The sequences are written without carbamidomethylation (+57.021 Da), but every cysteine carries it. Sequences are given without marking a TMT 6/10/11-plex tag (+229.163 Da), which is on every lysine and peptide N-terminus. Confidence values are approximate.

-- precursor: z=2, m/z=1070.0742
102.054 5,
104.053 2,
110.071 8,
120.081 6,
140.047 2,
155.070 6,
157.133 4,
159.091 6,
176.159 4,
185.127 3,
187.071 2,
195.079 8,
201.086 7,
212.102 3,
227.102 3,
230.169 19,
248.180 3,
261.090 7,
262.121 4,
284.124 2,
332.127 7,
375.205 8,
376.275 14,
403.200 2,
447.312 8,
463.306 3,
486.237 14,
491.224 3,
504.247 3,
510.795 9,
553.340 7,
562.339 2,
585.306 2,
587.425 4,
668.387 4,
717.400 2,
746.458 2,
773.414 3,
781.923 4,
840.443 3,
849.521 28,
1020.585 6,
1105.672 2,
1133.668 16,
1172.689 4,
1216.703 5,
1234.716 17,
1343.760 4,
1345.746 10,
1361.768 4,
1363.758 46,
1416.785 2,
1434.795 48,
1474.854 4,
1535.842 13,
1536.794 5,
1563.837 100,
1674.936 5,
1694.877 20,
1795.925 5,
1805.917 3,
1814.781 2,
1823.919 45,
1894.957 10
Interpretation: KFDGNITEAEMEAIL
Assignment confidence: almost certain
Chemical formula: C89[13C]8H157N19[15N]2O30S | Calculated monoisotopic mass: 2138.1335 Da | Mass error: +0.2 ppm | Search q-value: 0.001 | Taxon: Nematostella vectensis | Neutral mass: 2138.134 Da | Specificity: one end was not made by the enzyme
Assignments:
  587.425 b1
  849.521 b3
  1020.585 b5
  1133.668 b6
  1234.716 b7
  1363.758 b8
  1434.795 b9
  1563.837 b10
  1694.877 b11
  1823.919 b12
  1894.957 b13
  1216.703 b7-H2O
  1345.746 b8-H2O
  1416.785 b9-H2O
  773.414 b10-H2O++
  1805.917 b12-H2O
  1105.672 a6
  1535.842 a10
  1795.925 a12
  157.133 internal AI-CO
  185.127 internal AI
  201.086 internal EA
  261.090 internal EM
  332.127 internal AEM
  102.054 imm. E
  104.053 imm. M
  120.081 imm. F
  230.169 tag ion

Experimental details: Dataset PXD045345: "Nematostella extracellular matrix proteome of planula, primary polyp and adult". The specimen is from Nematostella vectensis. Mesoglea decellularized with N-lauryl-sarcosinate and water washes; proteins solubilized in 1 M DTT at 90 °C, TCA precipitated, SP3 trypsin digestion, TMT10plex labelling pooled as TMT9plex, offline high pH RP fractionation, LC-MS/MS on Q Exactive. Sample conditions: material: decellularized mesoglea (extracellular matrix). Digestion protease: trypsin. MS/MS acquired on Q Exactive.